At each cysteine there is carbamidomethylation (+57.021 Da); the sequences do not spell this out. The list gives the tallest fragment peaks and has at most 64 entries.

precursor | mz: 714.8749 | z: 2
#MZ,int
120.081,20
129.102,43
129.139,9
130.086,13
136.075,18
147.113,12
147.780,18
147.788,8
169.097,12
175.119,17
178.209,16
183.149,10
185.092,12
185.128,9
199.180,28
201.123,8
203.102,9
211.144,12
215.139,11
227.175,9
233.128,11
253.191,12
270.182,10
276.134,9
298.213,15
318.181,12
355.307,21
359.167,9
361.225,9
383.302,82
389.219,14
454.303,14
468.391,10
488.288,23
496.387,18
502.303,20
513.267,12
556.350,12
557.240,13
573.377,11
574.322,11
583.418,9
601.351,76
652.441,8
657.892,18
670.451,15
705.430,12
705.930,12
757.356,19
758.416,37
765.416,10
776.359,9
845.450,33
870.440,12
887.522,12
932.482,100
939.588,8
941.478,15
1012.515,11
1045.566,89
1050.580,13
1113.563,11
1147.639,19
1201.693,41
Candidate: none found

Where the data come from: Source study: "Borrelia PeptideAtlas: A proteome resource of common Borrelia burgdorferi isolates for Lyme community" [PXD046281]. Organism of origin: Borreliella burgdorferi. The sample: run type: fraction series; strain: B31-5A4; extract: total proteome, high pH reversed-phase fractionation; fraction: fraction 13.